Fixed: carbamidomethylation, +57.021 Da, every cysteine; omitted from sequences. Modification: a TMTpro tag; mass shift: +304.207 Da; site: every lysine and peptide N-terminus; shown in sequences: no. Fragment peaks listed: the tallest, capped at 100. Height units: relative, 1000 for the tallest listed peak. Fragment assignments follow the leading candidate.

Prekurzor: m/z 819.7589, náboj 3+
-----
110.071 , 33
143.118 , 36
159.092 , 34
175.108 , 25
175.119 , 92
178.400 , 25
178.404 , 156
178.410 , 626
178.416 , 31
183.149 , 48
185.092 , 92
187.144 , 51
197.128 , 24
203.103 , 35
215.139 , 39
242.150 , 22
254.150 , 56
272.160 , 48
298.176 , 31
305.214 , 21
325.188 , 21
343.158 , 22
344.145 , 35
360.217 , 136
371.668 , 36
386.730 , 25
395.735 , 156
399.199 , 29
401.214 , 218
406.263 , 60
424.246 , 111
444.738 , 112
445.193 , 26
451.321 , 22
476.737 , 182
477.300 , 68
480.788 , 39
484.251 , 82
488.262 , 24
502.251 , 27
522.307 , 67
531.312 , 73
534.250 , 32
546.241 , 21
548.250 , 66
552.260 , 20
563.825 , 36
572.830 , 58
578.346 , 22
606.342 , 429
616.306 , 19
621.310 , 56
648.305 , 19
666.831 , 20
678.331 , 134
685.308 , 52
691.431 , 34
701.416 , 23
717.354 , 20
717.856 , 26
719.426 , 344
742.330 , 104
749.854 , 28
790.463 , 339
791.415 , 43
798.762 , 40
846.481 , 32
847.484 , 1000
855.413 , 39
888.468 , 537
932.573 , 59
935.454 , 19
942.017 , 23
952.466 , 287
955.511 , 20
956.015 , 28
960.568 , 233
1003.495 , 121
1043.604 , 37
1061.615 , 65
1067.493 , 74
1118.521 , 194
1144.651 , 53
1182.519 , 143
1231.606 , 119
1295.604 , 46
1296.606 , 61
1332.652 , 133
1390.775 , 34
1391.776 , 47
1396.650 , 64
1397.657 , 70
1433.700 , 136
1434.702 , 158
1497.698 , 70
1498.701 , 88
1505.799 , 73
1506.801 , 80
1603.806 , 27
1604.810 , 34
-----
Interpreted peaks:
- y1+, 175.119
- y3+, 401.214
- y4+, 548.250
- y5+, 685.308
- y5++, 343.158
- y6+, 742.330
- y6++, 371.668
- y7+, 855.413
- y8+, 952.466
- y8++, 476.737
- y9+, 1067.493
- y9++, 534.250
- y10+, 1182.519
- y11+, 1295.604
- y11++, 648.305
- y12+, 1396.650
- y13+, 1497.698
- b1+, 406.263
- b2+, 477.300
- b3+, 606.342
- b4+, 719.426
- b5+, 790.463
- b6+, 847.484
- b7+, 960.568
- b8+, 1061.615
- b11+, 1390.775
- b12+, 1505.799
- b16++, 955.511
- y4-CH4SO+, 484.251
- y5-CH4SO+, 621.310
- y6-CH4SO+, 678.331
- y7-CH4SO+, 791.415
- y8-CH4SO+, 888.468
- y8-CH4SO++, 444.738
- y9-CH4SO+, 1003.495
- y9-CH4SO++, 502.251
- y10-CH4SO+, 1118.521
- y11-CH4SO+, 1231.606
- y11-CH4SO++, 616.306
- y12-CH4SO+, 1332.652
- y13-CH4SO+, 1433.700
- y15-CH4SO+, 1603.806
- b4-H2O+, 701.416
- b8-H2O+, 1043.604
- b9-H2O+, 1144.651
- a3+, 578.346
- a4+, 691.431
- a7+, 932.573
- internal TT-CO, 175.108
- internal TT-H2O, 185.092
- internal IT-CO, 187.144
- internal IT-H2O, 197.128
- internal TT, 203.103
- internal IT, 215.139
- internal LAG, 242.150
- internal GIT-H2O, 254.150
- internal GIT, 272.160
- internal LDD, 344.145
- internal TLDD, 445.193
- internal PLGHM[Oxidation], 552.260
- imm H, 110.071
- cleaved tag, 305.214
- b16++ 13C, 956.015
- y11+ 13C, 1296.606
- b11+ 13C, 1391.776
- y12+ 13C, 1397.657
- y13-CH4SO+ 13C, 1434.702
- y13+ 13C, 1498.701
- b12+ 13C, 1506.801
- y15-CH4SO+ 13C, 1604.810
Sequence: TAELAGITTLDDPLGHM[Oxidation]PER
Confidence in the match: very strong, 99%
Not ruled out: none found
Modifications: oxidation on M17
Formula: C99[13C]7H174N26[15N]2O36S
Monoisotopic mass: 2456.2542 Da
Precursor error: +0.3 ppm
Explained intensity: 78%
Backbone bonds with an ion: 18 of 19
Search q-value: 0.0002
From protein: Myeloid differentiation primary response protein MyD88 (MYD88, Q99836)
Protein positions: 141-160
Taxon: Homo sapiens
Stretches of unproven order: P18-E19

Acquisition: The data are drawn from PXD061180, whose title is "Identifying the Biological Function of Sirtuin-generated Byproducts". Derived from Homo sapiens. The proteins had been digested by trypsin. Data were collected with HCD fragmentation on Orbitrap Fusion Lumos.